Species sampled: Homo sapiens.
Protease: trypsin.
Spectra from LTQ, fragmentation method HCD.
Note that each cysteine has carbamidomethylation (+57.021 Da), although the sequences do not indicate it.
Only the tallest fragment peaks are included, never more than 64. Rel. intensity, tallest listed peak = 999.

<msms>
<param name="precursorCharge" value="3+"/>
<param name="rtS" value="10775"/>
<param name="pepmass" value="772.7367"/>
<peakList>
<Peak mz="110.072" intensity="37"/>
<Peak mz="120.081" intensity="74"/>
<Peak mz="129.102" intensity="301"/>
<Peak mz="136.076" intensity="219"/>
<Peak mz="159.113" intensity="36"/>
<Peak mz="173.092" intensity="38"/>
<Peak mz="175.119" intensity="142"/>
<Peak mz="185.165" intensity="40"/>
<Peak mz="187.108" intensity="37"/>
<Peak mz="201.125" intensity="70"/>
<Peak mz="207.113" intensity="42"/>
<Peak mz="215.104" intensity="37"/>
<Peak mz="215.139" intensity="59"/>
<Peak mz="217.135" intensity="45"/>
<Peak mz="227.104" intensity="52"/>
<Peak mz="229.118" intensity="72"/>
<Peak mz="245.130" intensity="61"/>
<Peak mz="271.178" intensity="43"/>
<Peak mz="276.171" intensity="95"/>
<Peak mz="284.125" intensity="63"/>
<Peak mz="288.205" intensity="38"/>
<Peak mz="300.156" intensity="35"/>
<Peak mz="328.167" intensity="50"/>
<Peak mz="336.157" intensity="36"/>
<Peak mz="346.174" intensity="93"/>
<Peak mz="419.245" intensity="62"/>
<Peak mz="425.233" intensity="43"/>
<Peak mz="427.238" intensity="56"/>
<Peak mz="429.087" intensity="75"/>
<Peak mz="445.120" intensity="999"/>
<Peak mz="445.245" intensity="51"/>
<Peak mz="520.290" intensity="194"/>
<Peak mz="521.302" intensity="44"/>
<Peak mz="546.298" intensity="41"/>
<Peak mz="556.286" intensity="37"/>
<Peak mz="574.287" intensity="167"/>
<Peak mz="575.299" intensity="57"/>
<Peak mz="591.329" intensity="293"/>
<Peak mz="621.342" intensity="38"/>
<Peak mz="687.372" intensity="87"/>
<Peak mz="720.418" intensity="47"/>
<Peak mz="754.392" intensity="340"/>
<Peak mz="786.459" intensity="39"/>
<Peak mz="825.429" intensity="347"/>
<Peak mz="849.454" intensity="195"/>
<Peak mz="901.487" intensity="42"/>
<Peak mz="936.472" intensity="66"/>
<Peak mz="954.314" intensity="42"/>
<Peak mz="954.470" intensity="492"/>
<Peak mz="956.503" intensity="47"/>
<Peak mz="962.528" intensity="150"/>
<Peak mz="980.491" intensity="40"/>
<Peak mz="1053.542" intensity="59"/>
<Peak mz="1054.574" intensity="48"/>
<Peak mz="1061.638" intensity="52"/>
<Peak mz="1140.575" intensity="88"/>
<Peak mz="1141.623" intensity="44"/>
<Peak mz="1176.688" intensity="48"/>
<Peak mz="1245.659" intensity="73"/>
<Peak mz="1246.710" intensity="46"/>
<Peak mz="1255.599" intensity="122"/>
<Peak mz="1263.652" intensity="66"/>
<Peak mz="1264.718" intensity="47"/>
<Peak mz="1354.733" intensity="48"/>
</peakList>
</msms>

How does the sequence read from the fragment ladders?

The precursor ion at m/z 772.7367 carries charge 3+, so its neutral mass is 2315.188 Da.

Stepping through the y ions from the C-terminus, beginning from water plus a proton (19.018):
y1 175.119: +156.101 = R
y2 288.205: +113.086 = L/I
y3 419.245: +131.040 = M
y5 591.329: +172.084 = perhaps A + T (order unknown)
y6 754.392: +163.063 = Y
y7 825.429: +71.037 = A
y8 954.470: +129.041 = E
y9 1053.542: +99.072 = V
y10 1140.575: +87.033 = S
y11 1255.599: +115.024 = D
Intact peptide (MH+) less the final y ion: 1060.60 = a gap of unknown composition

Beginning at a proton (1.007), read the b ions from the N-terminus:
b2 276.171: +275.164 = perhaps F + K (order unknown)
b4 520.290: +244.119 = perhaps F + P, or L/I + M (order unknown)
b5 621.342: +101.052 = T
b6 720.418: +99.076 = V
b7 849.454: +129.036 = E
b8 962.528: +113.074 = L/I
b? 1263.652: +301.124 = perhaps D + W (order unknown)

The complement of y 1255.599 lies 99.08 from b 962.528: V

Combined: [275.164][244.119]TVELVDSVEAY[172.084]MLR. These steps give only the mass of each gap. L is written for L/I.

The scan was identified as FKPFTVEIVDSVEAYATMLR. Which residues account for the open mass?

The gap of 275.164 is FK, calculated 275.163.
The gap of 244.119 is PF, calculated 244.121.
The gap of 172.084 is AT, calculated 172.085.
Whole peptide: calculated 2315.187 Da, measured 2315.188.

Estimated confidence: 99%
Annotation: 954.470: y8; 825.429: y7; 754.392: y6; 591.329: y5; 136.076: imm(Y); 849.454: b7; 520.290: b4; 574.287: internal PFTVE; 962.528: b8; 175.119: y1; 1255.599: y11; 276.171: b2; 346.174: internal PFT; 1140.575: y10; 687.372: internal PFTVEI; 120.081: imm(F); 1245.659: b11-H2O; 229.118: internal VE; 201.125: internal TV; 936.472: y8-H2O; 1263.652: b11; 419.245: y3; 245.130: internal PF; 1053.542: y9; 445.245: internal PFTV; 328.167: internal PFT-H2O; 720.418: b6; 217.135: internal PF-CO; 425.233: b7^2; 271.178: y2-NH3; 173.092: internal AT; 288.205: y2; 621.342: b5; 215.104: internal VD; 187.108: internal SV; 159.113: internal SV-CO; 336.157: internal YAT; 300.156: internal VEA